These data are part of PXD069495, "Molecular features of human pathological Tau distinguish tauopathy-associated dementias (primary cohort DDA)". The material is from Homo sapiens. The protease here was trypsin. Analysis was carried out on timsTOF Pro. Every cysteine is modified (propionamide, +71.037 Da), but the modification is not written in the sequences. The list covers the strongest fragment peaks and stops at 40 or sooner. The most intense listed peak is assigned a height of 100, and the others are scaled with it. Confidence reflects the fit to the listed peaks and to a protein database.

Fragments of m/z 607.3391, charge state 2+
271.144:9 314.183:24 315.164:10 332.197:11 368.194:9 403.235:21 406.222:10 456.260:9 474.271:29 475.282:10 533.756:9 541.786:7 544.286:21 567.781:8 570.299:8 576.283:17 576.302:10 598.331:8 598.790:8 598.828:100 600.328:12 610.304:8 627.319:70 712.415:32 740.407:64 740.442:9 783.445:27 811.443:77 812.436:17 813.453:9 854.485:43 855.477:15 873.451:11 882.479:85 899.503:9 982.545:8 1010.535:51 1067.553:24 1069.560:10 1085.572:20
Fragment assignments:
314.183 → y7-NH3++
315.164 → y3-NH3
332.197 → y3
403.235 → y4
406.222 → b8++
456.260 → b4
474.271 → y5
570.299 → b5
598.331 → precursor-H2O++
598.828 → precursor-NH3++
610.304 → b6-NH3
627.319 → b6
712.415 → a7
740.407 → b7
783.445 → a8
811.443 → b8
854.485 → a9
882.479 → b9
982.545 → a10
1010.535 → b10
1067.553 → b11
Putative peptide: RAEVNGLAAQGK (very high)
PTMs: none; Elemental formula: C50H88N18O17; Calculated mass: 1212.6575 Da; Precursor mass error: +5.1 ppm; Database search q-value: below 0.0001; Protein: Fructose-bisphosphate aldolase C (ALDOC, P09972); Residues: 331-342; Neutral mass: 1212.664 Da